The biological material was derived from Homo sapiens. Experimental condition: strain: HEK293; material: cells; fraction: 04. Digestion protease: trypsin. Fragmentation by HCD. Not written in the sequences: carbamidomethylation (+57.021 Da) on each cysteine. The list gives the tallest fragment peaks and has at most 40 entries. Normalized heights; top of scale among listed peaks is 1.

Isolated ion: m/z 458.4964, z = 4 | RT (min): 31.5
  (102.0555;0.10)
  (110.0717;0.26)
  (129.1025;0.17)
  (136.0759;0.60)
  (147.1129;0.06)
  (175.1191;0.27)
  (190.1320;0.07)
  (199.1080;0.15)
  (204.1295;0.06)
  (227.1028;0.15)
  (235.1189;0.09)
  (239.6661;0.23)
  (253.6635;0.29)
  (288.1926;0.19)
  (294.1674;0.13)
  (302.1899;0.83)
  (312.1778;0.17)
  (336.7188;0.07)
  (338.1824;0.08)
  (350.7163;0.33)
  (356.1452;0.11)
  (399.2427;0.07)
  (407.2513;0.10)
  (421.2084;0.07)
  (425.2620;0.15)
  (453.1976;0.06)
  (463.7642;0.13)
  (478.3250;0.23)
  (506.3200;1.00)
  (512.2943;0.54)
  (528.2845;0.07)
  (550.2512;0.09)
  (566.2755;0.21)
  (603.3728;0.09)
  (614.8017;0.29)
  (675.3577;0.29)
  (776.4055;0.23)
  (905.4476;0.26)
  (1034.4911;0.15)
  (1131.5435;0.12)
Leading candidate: HRLVPPPEETYSLHR
Estimated confidence: near certain, 99%
Formula: C82H127N25O23 | Error: +1.5 ppm | Explained intensity: 90% | Cleavages seen: 13 of 14 | Protein match: Atypical kinase COQ8A, mitochondrial (COQ8A, Q8NI60) | Location: 597-611 | Species: Homo sapiens
Labelled peaks: 175.1191: y1; 312.1778: y2; 425.2620: y3; 512.2943: y4; 675.3577: y5; 338.1824: y5^2; 776.4055: y6; 905.4476: y7; 1034.4911: y8; 1131.5435: y9; 566.2755: y9^2; 614.8017: y10^2; 294.1674: b2; 407.2513: b3; 204.1295: b3^2; 506.3200: b4; 253.6635: b4^2; 603.3728: b5; 302.1899: b5^2; 350.7163: b6^2; 399.2427: b7^2; 463.7642: b8^2; 528.2845: b9^2; 478.3250: a4; 199.1080: int PE-CO; 227.1028: int PE; 356.1452: int PEE; 421.2084: int PPPE; 453.1976: int PPEE; 550.2512: int PPPEE; 102.0555: immonium E; 110.0717: immonium H; 136.0759: immonium Y